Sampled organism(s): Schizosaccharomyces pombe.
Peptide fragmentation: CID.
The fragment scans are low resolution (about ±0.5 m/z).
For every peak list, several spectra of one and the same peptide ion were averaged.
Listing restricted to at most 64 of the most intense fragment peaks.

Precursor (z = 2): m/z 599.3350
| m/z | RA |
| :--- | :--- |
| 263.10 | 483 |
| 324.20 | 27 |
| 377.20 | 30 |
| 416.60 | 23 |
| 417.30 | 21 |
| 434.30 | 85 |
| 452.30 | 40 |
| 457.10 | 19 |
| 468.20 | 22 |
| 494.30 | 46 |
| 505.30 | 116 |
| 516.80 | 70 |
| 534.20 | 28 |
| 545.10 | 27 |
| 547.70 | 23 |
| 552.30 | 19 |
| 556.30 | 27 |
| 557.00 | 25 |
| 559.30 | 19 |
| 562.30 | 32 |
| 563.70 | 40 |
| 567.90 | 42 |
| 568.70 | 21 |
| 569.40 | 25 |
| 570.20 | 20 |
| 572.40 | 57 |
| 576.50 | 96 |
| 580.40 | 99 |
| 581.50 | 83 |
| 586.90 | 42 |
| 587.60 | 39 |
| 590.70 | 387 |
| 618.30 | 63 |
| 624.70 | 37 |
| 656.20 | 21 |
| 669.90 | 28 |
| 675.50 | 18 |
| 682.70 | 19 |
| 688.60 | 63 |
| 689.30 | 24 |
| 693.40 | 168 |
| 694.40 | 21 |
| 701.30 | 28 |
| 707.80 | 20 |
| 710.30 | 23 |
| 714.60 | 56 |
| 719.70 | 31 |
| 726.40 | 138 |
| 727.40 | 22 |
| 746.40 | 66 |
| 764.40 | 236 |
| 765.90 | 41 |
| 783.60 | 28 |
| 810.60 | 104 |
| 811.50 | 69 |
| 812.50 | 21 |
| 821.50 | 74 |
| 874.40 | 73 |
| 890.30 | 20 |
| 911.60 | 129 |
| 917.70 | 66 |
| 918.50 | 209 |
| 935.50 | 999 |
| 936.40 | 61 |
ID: LPLGAGALAGNPF
Estimated probability: 0.99
Close rivals: none found
Mods: none | Matched intensity: 63%
Ion assignments:
y(2)	263.10
b(3)	324.20
y(3)	377.20
b(5)-H2O or y(4)	434.30
b(5)	452.30
y(5)	505.30
b(7)-H2O	562.30
b(7)	580.40
precursor-H2O 2+	590.70
y(6)	618.30
y(7)	689.30
b(8)	693.40
b(8) 13C	694.40
b(9)	764.40
b(10)	821.50
y(10)	874.40
b(11)-NH3	918.50
b(11)	935.50
b(11) 13C	936.40